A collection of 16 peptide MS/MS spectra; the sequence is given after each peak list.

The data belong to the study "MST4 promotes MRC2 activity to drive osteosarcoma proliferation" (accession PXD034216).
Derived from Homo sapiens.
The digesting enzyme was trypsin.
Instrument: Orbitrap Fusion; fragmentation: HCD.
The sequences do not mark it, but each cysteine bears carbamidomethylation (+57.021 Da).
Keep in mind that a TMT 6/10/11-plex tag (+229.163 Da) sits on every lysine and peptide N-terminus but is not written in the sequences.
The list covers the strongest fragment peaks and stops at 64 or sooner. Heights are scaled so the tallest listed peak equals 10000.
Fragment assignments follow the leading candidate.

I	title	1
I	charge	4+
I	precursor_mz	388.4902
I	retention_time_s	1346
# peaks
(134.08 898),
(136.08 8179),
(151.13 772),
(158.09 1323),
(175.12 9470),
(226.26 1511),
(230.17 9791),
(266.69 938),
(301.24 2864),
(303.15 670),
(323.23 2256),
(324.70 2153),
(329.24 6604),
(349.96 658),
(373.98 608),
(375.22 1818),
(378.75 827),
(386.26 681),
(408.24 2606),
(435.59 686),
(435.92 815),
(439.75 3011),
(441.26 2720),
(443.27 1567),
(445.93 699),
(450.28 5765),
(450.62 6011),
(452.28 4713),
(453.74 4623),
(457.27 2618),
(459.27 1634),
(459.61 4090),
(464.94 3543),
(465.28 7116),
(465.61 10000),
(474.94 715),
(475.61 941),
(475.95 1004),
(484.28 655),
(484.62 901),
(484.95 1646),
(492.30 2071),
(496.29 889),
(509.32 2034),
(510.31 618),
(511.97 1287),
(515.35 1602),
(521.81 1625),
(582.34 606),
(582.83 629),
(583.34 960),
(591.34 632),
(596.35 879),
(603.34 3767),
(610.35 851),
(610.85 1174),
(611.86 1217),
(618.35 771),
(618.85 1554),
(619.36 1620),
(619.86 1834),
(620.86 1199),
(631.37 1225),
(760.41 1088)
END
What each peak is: y1 +R = 175.12 | y2++ +K = 266.69 | y3++ +L = 323.23 | y5++ +EE = 452.28 | y7++ +YR = 611.86 | y7+++ = 408.24 | b1 +V = 329.24 | b2 +Y = 492.30 | b3++ +R = 324.70 | b5++ +EE = 453.74 | b7+++ +LK = 459.61 | y1-NH3 = 158.09 | y2-NH3 = 515.35 | y4-H2O++ = 378.75 | y5-H2O++ = 443.27 | y6-NH3++ = 521.81 | y7-NH3++ = 603.34 | b3-NH3 = 631.37 | b4-NH3 = 760.41 | a1 = 301.24 | immonium Y = 136.08 | whole tag = 230.17
Rank 1: VYREELKR
Estimated probability: 99%

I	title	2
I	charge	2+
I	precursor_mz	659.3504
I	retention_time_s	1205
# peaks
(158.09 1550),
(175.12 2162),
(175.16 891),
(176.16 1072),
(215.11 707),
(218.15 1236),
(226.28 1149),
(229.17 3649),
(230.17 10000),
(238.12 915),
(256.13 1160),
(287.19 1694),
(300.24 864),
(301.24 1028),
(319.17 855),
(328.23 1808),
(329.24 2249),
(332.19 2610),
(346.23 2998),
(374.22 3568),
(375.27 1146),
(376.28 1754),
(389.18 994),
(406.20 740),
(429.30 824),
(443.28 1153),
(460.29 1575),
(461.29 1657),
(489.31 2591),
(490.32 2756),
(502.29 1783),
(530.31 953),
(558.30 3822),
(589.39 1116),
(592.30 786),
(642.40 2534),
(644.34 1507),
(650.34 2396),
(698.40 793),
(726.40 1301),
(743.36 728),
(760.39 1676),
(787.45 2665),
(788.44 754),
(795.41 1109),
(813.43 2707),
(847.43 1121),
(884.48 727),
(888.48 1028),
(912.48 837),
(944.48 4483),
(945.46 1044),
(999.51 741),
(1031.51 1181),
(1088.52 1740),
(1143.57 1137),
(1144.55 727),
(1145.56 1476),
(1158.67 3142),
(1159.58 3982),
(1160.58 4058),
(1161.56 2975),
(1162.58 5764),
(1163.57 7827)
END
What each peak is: y1 +R = 175.12 | y3 +SG = 319.17 | y4 +S = 406.20 | y6 +SV = 592.30 | y8 +PA = 760.39 | y9 +S = 847.43 | y10 +P = 944.48 | y11 +S = 1031.51 | b1 +G = 287.19 | b2 +S = 374.22 | b4 +PS = 558.30 | b6 +PA = 726.40 | b7 +S = 813.43 | b11 = 1143.57 | y1-NH3 = 158.09 | y2-NH3 = 215.11 | y4-NH3 = 389.18 | y8-NH3 = 743.36 | b7-H2O = 795.41 | a2 = 346.23 | a3 = 443.28 | a4 = 530.31 | a6 = 698.40 | p-H2O++ = 650.34 | int SPA-H2O = 238.12 | int SPA = 256.13 | whole tag = 230.17
Rank 1: GSPSPASVSSGR
Estimated probability: 99%

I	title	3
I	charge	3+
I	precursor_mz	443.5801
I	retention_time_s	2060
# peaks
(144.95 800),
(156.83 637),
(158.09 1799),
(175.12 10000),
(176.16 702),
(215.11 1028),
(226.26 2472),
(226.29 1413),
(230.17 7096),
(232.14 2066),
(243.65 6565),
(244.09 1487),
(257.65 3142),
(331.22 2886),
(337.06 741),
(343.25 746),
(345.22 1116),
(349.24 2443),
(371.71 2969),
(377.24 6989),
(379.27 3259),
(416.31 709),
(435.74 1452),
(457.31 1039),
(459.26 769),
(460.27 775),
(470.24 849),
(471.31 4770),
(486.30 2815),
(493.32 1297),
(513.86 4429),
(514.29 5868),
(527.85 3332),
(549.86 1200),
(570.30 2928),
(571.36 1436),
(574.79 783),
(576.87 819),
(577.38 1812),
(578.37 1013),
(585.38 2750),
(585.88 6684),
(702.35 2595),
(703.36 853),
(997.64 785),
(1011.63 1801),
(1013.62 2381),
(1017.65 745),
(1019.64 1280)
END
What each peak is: y1 +R = 175.12 | y2 +G = 232.14 | y3 +I = 345.22 | y4 +N = 459.26 | y6 +DQ = 702.35 | b1 +F = 377.24 | b2++ +H = 257.65 | b4++ +LD = 371.71 | b5++ +Q = 435.74 | y1-NH3 = 158.09 | y2-NH3 = 215.11 | y5-NH3 = 570.30 | a1 = 349.24 | a2 = 486.30 | int DQ = 244.09 | whole tag = 230.17
Rank 1: FHLDQNIGR
Estimated probability: 99%

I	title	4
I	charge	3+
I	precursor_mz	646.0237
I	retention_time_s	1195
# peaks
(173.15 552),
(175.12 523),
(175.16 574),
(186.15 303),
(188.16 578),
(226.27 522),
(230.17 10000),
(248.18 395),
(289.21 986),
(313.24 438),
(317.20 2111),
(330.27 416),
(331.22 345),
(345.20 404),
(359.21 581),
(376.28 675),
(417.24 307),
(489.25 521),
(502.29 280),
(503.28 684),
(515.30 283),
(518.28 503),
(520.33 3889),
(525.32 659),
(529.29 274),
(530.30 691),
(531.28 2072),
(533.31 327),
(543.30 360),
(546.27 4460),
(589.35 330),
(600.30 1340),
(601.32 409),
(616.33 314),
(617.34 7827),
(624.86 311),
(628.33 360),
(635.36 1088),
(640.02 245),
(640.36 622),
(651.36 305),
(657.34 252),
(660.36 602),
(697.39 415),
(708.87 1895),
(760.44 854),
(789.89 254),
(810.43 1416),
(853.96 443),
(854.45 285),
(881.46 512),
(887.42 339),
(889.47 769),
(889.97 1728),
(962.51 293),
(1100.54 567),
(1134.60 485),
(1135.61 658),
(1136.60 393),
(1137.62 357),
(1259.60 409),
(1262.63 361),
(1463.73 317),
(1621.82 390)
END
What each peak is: y1 +K = 376.28 | y3 +GS = 520.33 | y4 +D = 635.36 | y6++ +GK = 525.32 | y8++ +TE = 640.36 | y9++ +N = 697.39 | y11++ +PE = 810.43 | b1 +S = 317.20 | b3 +PE = 543.30 | b4 +N = 657.34 | b6 +TE = 887.42 | b8++ +GK = 651.36 | b9++ +D = 708.87 | a1 = 289.21 | a3 = 515.30 | p-H2O+++ = 640.02 | whole tag = 230.17
Rank 1: SPENTEGKDGSK
Estimated probability: 99%

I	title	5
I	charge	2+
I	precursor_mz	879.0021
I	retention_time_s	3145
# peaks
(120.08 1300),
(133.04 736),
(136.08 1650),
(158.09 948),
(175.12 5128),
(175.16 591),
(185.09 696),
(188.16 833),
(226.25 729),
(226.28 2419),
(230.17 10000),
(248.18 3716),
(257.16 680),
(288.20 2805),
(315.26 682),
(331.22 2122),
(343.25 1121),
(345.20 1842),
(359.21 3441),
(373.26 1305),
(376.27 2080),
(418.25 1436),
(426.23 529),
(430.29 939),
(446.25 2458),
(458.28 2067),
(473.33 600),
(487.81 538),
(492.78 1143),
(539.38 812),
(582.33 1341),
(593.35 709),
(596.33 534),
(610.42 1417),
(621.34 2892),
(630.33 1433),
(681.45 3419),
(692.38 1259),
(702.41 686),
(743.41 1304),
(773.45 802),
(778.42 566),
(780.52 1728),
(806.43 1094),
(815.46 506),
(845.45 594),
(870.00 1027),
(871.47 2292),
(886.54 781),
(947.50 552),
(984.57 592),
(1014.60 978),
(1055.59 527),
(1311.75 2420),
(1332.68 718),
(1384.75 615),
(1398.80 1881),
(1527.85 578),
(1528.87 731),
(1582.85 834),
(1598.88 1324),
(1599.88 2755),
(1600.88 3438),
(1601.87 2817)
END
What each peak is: y1 +R = 175.12 | y3 +VV = 373.26 | y6 +SLE = 702.41 | y7 +A = 773.45 | y8 +L = 886.54 | y9 +Q = 1014.60 | y12 +PSI = 1311.75 | y13 +S = 1398.80 | b1 +E = 359.21 | b2 +S = 446.25 | b4 +PS = 630.33 | b5 +I = 743.41 | b6 +Q = 871.47 | b7 +L = 984.57 | b8 +A = 1055.59 | b11 +SLE = 1384.75 | y1-NH3 = 158.09 | y2-NH3 = 257.16 | a1 = 331.22 | a2 = 418.25 | p-H2O++ = 870.00 | whole tag = 230.17
Rank 1: ESPSIQLASLEVVR
Estimated probability: 99%

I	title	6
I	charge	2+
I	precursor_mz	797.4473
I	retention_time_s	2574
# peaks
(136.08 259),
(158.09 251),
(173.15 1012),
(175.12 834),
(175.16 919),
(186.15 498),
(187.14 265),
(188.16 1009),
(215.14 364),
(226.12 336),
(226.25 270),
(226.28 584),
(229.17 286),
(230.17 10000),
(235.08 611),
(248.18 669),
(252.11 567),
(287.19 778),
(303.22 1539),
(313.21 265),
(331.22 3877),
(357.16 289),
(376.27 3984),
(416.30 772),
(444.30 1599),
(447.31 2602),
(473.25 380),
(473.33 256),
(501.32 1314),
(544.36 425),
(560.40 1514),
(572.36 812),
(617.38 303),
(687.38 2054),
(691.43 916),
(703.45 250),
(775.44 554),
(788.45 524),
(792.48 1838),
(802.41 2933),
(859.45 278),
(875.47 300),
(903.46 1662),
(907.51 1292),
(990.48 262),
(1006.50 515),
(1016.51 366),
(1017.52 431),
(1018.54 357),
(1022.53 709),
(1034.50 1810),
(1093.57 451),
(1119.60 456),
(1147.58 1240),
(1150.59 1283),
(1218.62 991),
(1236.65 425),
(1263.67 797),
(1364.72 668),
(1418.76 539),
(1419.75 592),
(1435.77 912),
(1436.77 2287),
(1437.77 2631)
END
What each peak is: y1 +K = 376.27 | y2 +A = 447.31 | y3 +L = 560.40 | y4 +M = 691.43 | y5 +T = 792.48 | y6 +D = 907.51 | y7 +D = 1022.53 | y8 +A = 1093.57 | y9 +G = 1150.59 | y10 +L = 1263.67 | b1 +T = 331.22 | b2 +L = 444.30 | b3 +G = 501.32 | b4 +A = 572.36 | b5 +D = 687.38 | b6 +D = 802.41 | b7 +T = 903.46 | b8 +M = 1034.50 | b9 +L = 1147.58 | b10 +A = 1218.62 | a1 = 303.22 | a2 = 416.30 | a3 = 473.33 | a4 = 544.36 | a7 = 875.47 | a8 = 1006.50 | a9 = 1119.60 | p-H2O++ = 788.45 | whole tag = 230.17
Rank 1: TLGADDTMLAK
Estimated probability: 99%

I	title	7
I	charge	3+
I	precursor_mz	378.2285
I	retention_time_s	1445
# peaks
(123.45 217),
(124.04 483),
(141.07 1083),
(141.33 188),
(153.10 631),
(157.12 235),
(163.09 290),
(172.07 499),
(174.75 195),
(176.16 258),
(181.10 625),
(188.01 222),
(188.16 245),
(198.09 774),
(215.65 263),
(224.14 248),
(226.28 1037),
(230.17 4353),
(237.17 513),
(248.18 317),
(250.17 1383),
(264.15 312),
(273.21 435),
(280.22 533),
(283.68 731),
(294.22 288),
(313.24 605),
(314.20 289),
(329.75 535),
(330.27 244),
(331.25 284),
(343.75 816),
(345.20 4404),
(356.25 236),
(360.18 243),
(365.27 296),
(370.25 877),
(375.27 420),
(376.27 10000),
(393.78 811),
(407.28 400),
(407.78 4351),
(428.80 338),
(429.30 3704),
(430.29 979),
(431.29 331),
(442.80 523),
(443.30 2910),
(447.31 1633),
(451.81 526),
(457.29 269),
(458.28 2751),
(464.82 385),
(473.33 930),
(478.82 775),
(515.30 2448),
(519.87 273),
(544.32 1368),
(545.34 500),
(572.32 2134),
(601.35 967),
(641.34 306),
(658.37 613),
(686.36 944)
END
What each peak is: y1 +K = 376.27 | y2 +A = 447.31 | b1 +D = 345.20 | b2 +L = 458.28 | b3 +G = 515.30 | b4 +G = 572.32 | b5 +N = 686.36 | y2-H2O = 429.30 | y2-NH3++ = 215.65 | y3-NH3 = 544.32 | y4-NH3 = 601.35 | y5-NH3 = 658.37 | a2 = 430.29 | int GN = 172.07 | whole tag = 230.17
Rank 1: DLGGNAK
Estimated probability: 99%

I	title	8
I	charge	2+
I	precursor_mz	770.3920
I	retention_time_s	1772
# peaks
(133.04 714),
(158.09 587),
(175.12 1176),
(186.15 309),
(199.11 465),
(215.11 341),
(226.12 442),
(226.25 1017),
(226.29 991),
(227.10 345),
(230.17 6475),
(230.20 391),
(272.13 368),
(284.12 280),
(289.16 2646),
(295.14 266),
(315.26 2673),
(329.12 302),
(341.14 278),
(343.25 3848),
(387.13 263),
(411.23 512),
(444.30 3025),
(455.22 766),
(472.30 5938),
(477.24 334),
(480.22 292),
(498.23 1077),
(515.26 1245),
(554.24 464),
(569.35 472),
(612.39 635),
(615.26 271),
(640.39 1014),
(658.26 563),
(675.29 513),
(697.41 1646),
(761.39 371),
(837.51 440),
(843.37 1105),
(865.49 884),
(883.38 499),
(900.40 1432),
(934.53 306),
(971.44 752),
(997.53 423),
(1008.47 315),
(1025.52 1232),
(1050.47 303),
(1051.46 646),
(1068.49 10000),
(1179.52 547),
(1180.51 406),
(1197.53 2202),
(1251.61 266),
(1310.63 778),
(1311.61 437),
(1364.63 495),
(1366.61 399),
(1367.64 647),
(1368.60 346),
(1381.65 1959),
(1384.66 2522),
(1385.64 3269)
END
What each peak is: y1 +R = 175.12 | y3 +GG = 289.16 | y6 +CPE = 675.29 | y9 +GPA = 900.40 | y10 +A = 971.44 | y11 +P = 1068.49 | y12 +E = 1197.53 | b1 +L = 343.25 | b2 +E = 472.30 | b3 +P = 569.35 | b4 +A = 640.39 | b5 +G = 697.41 | b7 +PA = 865.49 | b8 +C = 1025.52 | b10 +PE = 1251.61 | y1-NH3 = 158.09 | y2-NH3 = 215.11 | y3-NH3 = 272.13 | y5-NH3 = 498.23 | y6-NH3 = 658.26 | y9-NH3 = 883.38 | y11-H2O = 1050.47 | y11-NH3 = 1051.46 | y12-H2O = 1179.52 | y12-NH3 = 1180.51 | a1 = 315.26 | a2 = 444.30 | a4 = 612.39 | a8 = 997.53 | p-H2O++ = 761.39 | int EP-CO = 199.11 | int PAG = 226.12 | int EP = 227.10 | int PEG = 284.12 | int PAC = 329.12 | int CPE = 387.13 | int PAGPAC = 554.24 | immonium C(cam) = 133.04 | whole tag = 230.17
Rank 1: LEPAGPACPEGGR
Estimated probability: 99%

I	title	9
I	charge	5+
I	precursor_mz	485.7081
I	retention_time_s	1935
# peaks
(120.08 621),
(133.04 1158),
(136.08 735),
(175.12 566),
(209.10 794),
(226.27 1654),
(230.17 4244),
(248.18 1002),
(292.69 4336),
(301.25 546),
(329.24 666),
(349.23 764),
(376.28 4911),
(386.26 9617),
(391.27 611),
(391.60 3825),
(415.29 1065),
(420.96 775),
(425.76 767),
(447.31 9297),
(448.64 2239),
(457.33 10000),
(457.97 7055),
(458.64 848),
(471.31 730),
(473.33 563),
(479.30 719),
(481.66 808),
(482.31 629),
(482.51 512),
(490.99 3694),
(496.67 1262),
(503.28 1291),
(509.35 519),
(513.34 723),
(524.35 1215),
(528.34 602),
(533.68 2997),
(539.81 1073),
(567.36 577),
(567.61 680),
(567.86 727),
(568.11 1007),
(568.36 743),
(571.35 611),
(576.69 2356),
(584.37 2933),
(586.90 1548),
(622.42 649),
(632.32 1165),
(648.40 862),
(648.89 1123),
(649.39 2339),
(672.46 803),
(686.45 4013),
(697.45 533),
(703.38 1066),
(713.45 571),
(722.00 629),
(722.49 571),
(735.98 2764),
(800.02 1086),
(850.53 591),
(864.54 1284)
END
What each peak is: y1 +K = 376.28 | y2 +A = 447.31 | y3 +H = 584.37 | y3++ = 292.69 | y4 +L = 697.45 | y4++ = 349.23 | b4++ = 586.90 | b4+++ = 391.60 | b5++ +A = 622.42 | b5+++ = 415.29 | b6++ +Q = 686.45 | b6+++ = 457.97 | b7++ +V = 735.98 | b7+++ = 490.99 | b8++ +Q = 800.02 | b8+++ = 533.68 | b9++ +E = 864.54 | b9+++ = 576.69 | p-NH3^5 = 482.31 | int HA = 209.10 | whole tag = 230.17 | p-NH3^5 iso1 = 482.51
Rank 1: KKLDAQVQELHAK
Estimated probability: 99%

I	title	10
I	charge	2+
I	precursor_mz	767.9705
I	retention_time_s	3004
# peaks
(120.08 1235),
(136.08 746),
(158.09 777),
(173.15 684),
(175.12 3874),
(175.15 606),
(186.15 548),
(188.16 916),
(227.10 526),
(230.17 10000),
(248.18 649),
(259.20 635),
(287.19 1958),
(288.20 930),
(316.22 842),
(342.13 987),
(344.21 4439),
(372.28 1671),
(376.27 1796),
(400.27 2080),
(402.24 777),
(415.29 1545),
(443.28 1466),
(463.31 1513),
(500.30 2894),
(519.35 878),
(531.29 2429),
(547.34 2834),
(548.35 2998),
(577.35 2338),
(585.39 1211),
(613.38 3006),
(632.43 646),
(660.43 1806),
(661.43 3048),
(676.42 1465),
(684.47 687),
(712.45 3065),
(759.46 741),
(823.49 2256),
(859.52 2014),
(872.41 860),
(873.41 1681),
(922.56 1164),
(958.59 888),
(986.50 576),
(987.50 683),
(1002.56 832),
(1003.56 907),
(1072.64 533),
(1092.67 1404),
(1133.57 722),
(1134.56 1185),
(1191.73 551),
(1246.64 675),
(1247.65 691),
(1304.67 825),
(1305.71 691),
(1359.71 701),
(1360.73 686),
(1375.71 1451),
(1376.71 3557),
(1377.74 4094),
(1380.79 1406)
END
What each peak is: y1 +K = 376.27 | y2 +S = 463.31 | y3 +N = 577.35 | y4 +V = 676.42 | y5 +F = 823.49 | y6 +V = 922.56 | y8 +GL = 1092.67 | y9 +V = 1191.73 | b1 +N = 344.21 | b2 +V = 443.28 | b3 +G = 500.30 | b4 +L = 613.38 | b5 +V = 712.45 | b6 +F = 859.52 | b7 +V = 958.59 | b8 +N = 1072.64 | a1 = 316.22 | a2 = 415.29 | a4 = 585.39 | p-NH3++ = 759.46 | immonium F = 120.08 | whole tag = 230.17
Rank 1: NVGLVFVNSK
Estimated probability: 99%

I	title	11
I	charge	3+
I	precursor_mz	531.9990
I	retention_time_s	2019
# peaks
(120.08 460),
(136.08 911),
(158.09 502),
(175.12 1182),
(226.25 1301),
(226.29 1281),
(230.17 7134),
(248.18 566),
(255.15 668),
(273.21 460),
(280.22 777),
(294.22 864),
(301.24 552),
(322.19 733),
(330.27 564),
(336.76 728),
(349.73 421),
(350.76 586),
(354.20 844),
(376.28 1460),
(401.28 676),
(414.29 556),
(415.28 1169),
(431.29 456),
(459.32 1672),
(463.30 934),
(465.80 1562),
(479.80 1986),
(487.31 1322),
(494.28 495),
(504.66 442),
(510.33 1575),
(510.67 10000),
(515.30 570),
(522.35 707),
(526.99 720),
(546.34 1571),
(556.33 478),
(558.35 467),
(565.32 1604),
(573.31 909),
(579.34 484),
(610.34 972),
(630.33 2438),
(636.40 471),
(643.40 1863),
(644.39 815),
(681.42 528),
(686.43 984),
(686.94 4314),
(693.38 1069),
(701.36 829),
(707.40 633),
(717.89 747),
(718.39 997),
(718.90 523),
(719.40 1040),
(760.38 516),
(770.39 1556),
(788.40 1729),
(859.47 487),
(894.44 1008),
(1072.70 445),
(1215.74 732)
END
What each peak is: y1 +K = 376.28 | y3 +LM[Oxidation] = 636.40 | b1++ +K = 294.22 | b2++ +L = 350.76 | b3++ +E = 415.28 | b4++ +E = 479.80 | y2-CH4SO = 459.32 | p-CH4SO+++ = 510.67 | whole tag = 230.17
Rank 1: KLEELM[Oxidation]K
Estimated probability: 85%
Competing matches: KIEELM[Oxidation]K (5%)

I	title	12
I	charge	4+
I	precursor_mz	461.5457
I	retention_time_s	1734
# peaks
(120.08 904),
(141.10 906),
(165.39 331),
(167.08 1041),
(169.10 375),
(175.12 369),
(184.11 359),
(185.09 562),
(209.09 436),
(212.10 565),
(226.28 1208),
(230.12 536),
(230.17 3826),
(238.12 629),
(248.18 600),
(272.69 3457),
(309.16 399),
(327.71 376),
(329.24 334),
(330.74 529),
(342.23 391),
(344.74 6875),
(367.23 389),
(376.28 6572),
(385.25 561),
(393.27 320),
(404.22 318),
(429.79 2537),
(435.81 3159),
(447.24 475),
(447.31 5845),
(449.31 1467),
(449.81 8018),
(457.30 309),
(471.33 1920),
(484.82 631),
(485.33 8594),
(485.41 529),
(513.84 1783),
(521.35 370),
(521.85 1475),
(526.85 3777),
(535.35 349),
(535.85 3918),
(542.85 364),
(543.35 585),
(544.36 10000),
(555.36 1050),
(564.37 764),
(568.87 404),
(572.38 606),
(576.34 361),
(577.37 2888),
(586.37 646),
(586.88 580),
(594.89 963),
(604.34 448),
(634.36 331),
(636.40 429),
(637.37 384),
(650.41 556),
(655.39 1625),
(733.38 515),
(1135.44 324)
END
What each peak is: y1 +K = 376.28 | y2 +A = 447.31 | y3 +P = 544.36 | y3++ = 272.69 | b2++ +TK = 344.74 | b3++ +P = 393.27 | b4++ +L = 449.81 | b5++ +A = 485.33 | b6++ +T = 535.85 | b8++ +TQ = 650.41 | y4-NH3 = 655.39 | b6-H2O++ = 526.85 | b7-H2O++ = 577.37 | int PA-CO = 141.10 | int PA = 169.10 | whole tag = 230.17
Rank 1: TKPLATTQPAK
Estimated probability: 99%

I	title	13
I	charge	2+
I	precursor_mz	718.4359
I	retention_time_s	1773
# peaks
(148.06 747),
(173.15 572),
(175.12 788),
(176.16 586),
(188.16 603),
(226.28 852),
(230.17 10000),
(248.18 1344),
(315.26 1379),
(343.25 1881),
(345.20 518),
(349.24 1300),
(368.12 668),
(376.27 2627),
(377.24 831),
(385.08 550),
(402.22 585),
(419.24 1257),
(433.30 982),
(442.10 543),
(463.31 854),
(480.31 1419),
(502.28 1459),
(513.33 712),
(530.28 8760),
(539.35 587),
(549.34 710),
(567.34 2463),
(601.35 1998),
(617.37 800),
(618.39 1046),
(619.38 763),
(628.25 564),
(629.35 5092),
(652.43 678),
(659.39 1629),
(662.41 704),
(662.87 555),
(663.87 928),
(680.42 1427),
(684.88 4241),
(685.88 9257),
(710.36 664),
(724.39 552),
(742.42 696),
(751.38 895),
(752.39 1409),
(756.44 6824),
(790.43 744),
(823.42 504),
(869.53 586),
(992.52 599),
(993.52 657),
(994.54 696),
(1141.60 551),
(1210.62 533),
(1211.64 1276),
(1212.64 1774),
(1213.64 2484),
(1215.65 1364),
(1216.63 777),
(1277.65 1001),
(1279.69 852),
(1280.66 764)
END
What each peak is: y1 +K = 376.27 | y2 +G = 433.30 | y4 +PE = 659.39 | y5 +P = 756.44 | y6 +L = 869.53 | b1 +I = 343.25 | b2 +H = 480.31 | b3 +S = 567.34 | b4 +L = 680.42 | b3-H2O = 549.34 | b4-H2O = 662.41 | a1 = 315.26 | a3 = 539.35 | a4 = 652.43 | whole tag = 230.17
Rank 1: IHSLPPEGK
Estimated probability: 99%

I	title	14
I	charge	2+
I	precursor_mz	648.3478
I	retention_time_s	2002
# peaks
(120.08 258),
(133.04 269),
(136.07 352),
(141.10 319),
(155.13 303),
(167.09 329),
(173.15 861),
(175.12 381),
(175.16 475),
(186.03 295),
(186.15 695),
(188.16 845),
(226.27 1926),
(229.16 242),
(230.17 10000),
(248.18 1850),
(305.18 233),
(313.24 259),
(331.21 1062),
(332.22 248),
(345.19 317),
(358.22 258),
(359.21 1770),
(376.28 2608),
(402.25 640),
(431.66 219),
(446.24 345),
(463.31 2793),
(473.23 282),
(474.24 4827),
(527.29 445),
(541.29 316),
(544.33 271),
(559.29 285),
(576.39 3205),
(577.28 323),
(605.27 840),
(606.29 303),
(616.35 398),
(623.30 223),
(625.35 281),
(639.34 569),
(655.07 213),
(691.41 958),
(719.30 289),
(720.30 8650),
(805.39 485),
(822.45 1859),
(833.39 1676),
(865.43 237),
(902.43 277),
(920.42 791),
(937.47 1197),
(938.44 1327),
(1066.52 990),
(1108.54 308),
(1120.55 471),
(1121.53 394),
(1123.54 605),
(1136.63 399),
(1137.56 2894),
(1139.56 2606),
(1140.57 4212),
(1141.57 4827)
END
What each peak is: y1 +K = 376.28 | y2 +S = 463.31 | y3 +I = 576.39 | y4 +D = 691.41 | y5 +M = 822.45 | y6 +D = 937.47 | b1 +E = 359.21 | b2 +D = 474.24 | b3 +M = 605.27 | b4 +D = 720.30 | b5 +I = 833.39 | b6 +S = 920.42 | a1 = 331.21 | a2 = 446.24 | a3 = 577.28 | a5 = 805.39 | p-H2O++ = 639.34 | whole tag = 230.17
Rank 1: EDMDISK
Estimated probability: 99%

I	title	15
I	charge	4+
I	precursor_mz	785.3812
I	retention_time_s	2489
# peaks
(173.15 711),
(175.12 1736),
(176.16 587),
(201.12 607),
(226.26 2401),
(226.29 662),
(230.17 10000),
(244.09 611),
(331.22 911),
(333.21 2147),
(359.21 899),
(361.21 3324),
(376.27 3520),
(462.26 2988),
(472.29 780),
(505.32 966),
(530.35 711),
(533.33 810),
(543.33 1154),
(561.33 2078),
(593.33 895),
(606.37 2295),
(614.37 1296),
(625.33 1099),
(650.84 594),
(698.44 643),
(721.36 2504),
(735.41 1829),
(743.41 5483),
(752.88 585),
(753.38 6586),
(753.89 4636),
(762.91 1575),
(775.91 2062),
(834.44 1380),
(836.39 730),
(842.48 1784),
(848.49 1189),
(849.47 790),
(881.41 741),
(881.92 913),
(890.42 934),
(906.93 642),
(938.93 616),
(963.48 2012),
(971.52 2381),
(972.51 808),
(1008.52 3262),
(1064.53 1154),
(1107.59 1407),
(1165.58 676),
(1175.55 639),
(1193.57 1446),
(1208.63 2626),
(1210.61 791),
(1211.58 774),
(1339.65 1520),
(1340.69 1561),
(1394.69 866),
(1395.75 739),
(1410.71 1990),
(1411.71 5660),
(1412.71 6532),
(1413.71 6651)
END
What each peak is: y1 +K = 376.27 | y3 +PG = 530.35 | y12++ = 836.39 | b1 +E = 359.21 | b2 +L = 472.29 | b3 +A = 543.33 | b4 +A = 614.37 | b5 +E = 743.41 | b6 +V = 842.48 | b7 +E = 971.52 | a1 = 331.22 | whole tag = 230.17
Rank 1: ELAAEVEVQDGPNEDGEM[Oxidation]FM[Oxidation]RPGK
Estimated probability: 90%

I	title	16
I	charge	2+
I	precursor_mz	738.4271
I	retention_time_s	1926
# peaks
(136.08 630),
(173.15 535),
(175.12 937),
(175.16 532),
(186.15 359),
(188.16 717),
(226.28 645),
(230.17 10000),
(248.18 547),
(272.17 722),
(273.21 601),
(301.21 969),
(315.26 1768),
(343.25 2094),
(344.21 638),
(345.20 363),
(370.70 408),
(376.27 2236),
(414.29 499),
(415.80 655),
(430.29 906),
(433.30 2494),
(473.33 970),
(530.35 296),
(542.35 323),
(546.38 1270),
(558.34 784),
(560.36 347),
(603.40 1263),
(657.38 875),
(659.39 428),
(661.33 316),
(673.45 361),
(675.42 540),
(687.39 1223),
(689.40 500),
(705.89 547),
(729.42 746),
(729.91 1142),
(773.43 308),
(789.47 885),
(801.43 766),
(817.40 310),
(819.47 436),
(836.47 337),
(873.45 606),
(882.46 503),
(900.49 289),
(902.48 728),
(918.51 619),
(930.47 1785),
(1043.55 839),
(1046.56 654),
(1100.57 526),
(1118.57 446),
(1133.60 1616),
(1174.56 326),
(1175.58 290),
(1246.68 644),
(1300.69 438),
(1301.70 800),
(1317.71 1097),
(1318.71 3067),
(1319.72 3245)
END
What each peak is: y1 +K = 376.27 | y2 +G = 433.30 | y3 +I = 546.38 | y4 +E = 675.42 | y5 +N = 789.47 | y6 +E = 918.51 | y7 +Q = 1046.56 | y8 +S = 1133.60 | b1 +I = 343.25 | b2 +S = 430.29 | b3 +Q = 558.34 | b4 +E = 687.39 | b5 +N = 801.43 | b6 +E = 930.47 | b7 +I = 1043.55 | b8 +G = 1100.57 | y6-H2O = 900.49 | a1 = 315.26 | a3 = 530.35 | a4 = 659.39 | a6 = 902.48 | p-H2O++ = 729.42 | p-NH3++ = 729.91 | whole tag = 230.17
Rank 1: ISQENEIGK
Estimated probability: 99%